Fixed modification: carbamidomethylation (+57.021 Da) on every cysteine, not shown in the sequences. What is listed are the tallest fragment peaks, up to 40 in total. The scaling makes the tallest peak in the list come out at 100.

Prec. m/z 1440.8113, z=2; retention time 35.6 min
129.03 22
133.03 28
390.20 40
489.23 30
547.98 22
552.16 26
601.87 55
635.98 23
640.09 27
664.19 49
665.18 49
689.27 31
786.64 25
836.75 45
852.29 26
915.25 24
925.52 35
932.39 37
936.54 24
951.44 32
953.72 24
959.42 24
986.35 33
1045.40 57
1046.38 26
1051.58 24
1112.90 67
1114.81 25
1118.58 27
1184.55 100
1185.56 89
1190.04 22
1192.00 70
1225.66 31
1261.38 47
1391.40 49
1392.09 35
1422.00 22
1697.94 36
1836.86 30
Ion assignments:
mz,ion
390.20,y3
489.23,y4
689.27,y6
1184.55,y11
1192.00,y21(2+)
932.39,b8
1045.40,b9
1114.81,y20-18(2+)
1046.38,b9 isotope
1185.56,y11 isotope
What it could be:
1. GLVIDHCHLVILNIVPLGVESLVTNR, highly likely
Elemental formula: C129H218N36O36S; Calculated mass: 2879.6055 Da; Share of listed intensity explained: 34%; Protein: Protein asunder (Asun, Q9VEX5); Location: 208-233; Protein's organism: Drosophila melanogaster

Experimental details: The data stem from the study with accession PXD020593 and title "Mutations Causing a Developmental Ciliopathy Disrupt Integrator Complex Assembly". The study's record names Drosophila melanogaster and Homo sapiens. Digested with trypsin. Spectra from Orbitrap Fusion. Low-resolution MS/MS; allow 0.5 m/z on fragment masses.